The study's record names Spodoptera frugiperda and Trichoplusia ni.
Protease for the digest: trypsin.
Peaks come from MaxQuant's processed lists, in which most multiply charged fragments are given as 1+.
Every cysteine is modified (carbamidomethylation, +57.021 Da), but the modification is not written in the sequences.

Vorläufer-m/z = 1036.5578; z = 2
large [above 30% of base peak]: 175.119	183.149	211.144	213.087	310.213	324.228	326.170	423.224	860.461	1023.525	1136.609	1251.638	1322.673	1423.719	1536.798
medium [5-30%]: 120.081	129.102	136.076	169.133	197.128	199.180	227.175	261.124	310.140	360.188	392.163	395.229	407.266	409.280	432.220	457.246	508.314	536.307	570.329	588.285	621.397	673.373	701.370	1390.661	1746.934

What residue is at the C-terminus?
Arginine, symbol R.

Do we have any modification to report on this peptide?
No, there is none to report.

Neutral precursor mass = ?
It comes to 2071.101 Da, via (m/z − 1.00728) × 2.

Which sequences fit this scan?
1) LPDPLLTADLYPAFIAADR [confident]

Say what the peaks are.
120.081: imm F; 136.076: imm Y; 175.119: y1; 183.149: a2; 199.180: int(LL-CO); 211.144: b2; 213.087: int(PD); 227.175: int(LL); 261.124: int(YP); 310.140: int(PDP); 324.228: int(PLL); 326.170: b3; 395.229: a4; 423.224: b4; 432.220: y4; 508.314: a5; 536.307: b5; 860.461: y8; 1023.525: y9; 1136.609: y10; 1251.638: y11; 1322.673: y12; 1423.719: y13; 1536.798: y14; 1746.934: y16

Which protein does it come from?
Rho GTPase-activating protein 23 isoform X1 (LOC118266783, A0A9R0E4G0, Spodoptera frugiperda), residues 1190 to 1208; number of other genes with the same peptide: 2.

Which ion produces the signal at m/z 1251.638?
m/z 1251.638 is due to y11, that is, the last 11 residues (DLYPAFIAADR), charge 1+.

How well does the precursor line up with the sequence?
Calculated m/z: 1036.5568; error: +1.0 ppm.